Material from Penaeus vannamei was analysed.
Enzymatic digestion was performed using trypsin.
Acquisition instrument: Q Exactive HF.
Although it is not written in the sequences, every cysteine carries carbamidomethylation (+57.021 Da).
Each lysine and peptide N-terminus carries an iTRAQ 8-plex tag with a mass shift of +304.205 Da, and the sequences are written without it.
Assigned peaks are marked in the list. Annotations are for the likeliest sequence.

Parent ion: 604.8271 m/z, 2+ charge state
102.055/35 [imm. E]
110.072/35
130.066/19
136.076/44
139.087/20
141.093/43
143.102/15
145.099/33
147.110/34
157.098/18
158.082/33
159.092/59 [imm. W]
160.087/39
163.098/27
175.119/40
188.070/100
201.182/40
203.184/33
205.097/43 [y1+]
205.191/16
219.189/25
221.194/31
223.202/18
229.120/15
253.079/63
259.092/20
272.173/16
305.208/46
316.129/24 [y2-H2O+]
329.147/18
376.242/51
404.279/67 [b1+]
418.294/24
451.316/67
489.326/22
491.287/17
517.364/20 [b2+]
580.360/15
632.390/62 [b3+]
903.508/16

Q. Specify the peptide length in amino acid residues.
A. Residues: 8.

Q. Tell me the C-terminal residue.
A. W = tryptophan.

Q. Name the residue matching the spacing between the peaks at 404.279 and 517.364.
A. The two peaks differ by 113.085; this matches leucine or isoleucine (L/I), residue mass 113.084.

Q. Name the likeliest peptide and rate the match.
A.
1. VIDVGSEW [0.95]

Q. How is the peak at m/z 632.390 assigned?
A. The signal at m/z 632.390 is annotated b3+: the first 3 residues (VID), charge 1+.

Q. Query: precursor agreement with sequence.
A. Theoretical m/z 604.8269; mass error +0.4 ppm.

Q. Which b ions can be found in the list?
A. b1, b2 and b3.